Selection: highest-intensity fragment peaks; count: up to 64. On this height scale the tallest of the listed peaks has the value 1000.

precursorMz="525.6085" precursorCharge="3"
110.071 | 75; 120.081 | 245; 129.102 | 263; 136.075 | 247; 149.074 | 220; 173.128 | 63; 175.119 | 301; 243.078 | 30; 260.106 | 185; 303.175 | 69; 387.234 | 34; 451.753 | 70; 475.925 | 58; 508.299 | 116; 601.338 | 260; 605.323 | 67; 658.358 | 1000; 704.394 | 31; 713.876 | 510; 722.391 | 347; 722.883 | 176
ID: MQNWLELEISRR, almost certain, 99%
Theoretical neutral mass: 1573.8035 Da
Intensity explained: 65%
Backbone bonds with an ion: 7 of 11
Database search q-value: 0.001
From protein: Oxidoreductase, Pdr/VanB family (PP_1957, Q88LH5)
Residues: 1-12
Protein's organism: Pseudomonas putida
Residues whose order the peaks leave open: L7-R11
Assigned peaks: 175.119 [y1], 243.078 [b2-NH3], 260.106 [b2], 387.234 [y6++], 451.753 [y7++], 508.299 [y8++], 601.338 [y9++], 658.358 [y10++], 713.876 [y11-NH3++], 722.391 [y11++]

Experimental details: Derived from Pseudomonas putida KT2440. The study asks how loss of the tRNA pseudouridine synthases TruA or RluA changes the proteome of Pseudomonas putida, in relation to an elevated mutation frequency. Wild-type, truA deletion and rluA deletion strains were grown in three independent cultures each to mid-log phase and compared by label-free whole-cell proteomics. Conditions of this sample: strain: PaW85 (KT2440 isogenic); material: whole cells; genotype: truA deletion; medium: M9 glucose + casamino acids; time: mid-log phase. Proteins were cut into peptides with trypsin. MS/MS acquired on LTQ Orbitrap XL.